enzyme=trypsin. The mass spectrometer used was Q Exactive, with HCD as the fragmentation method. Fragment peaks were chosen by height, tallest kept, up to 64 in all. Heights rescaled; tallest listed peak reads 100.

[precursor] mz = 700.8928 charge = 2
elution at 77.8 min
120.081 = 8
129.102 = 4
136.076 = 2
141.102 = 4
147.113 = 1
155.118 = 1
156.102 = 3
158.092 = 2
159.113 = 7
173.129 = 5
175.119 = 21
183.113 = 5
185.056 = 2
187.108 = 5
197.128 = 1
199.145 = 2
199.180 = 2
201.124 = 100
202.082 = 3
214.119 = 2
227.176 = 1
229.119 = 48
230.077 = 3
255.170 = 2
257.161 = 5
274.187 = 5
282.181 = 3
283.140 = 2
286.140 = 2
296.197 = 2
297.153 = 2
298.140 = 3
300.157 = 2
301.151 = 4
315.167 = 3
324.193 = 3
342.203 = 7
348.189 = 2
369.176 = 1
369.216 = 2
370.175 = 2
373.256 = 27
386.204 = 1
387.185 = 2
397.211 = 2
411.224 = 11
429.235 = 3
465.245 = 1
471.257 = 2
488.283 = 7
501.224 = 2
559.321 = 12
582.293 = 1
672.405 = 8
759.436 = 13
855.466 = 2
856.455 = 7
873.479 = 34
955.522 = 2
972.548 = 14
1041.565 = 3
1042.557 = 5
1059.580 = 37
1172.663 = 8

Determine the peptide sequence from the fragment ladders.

Precursor neutral mass is 1399.771 Da (m/z 700.8928, charge state 2+).

y ladder as read from the C-terminus, with water plus a proton (19.018) as the base:
y1 175.119: +156.101 = R
y2 274.187: +99.068 = V
y3 373.256: +99.069 = V
y4 488.283: +115.027 = D
y5 559.321: +71.038 = A
y6 672.405: +113.084 = L/I
y7 759.436: +87.031 = S
y8 873.479: +114.043 = N
y9 972.548: +99.069 = V
y10 1059.580: +87.032 = S
y11 1172.663: +113.083 = L/I
Last y ion to whole peptide (MH+): 228.12 = a gap, perhaps D + L/I, or E + V

The b ladder begins at 1.007 (a proton) and is read from the N-terminus:
b2 229.119: +228.112 = a gap, perhaps D + L/I, or E + V, or M + P
b3 342.203: +113.084 = L/I
b4 429.235: +87.032 = S

Putting the steps together: [gap 228.112]LSVNSLADVVR. This is not a full sequence. Mass does not tell L from I, so L stands for either.

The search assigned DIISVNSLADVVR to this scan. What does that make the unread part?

- DI: calculated 228.111, observed 228.112
Peptide mass: 1399.767 Da (calculated).

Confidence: 0.99
Fragment annotation: [(201.124, "a2"), (229.119, "b2"), (1059.580, "y10"), (873.479, "y8"), (373.256, "y3"), (175.119, "y1"), (972.548, "y9"), (759.436, "y7"), (559.321, "y5"), (411.224, "b4-H2O"), (1172.663, "y11"), (672.405, "y6"), (856.455, "y8-NH3"), (159.113, "internal-SV-CO"), (342.203, "b3"), (488.283, "y4"), (274.187, "y2"), (1042.557, "y10-NH3"), (187.108, "internal-SV"), (257.161, "y2-NH3"), (301.151, "internal-SVN"), (202.082, "internal-NS"), (315.167, "internal-NSL"), (1041.565, "y10-H2O"), (429.235, "b4"), (324.193, "b3-H2O"), (286.140, "internal-ADV"), (387.185, "internal-SLAD"), (158.092, "y1-NH3"), (199.180, "internal-II-CO"), (855.466, "y8-H2O"), (471.257, "y4-NH3"), (214.119, "internal-VN"), (955.522, "y9-NH3"), (300.157, "internal-LAD"), (199.145, "internal-VV"), (283.140, "internal-SVN-H2O"), (227.176, "internal-II"), (386.204, "internal-NSLA")]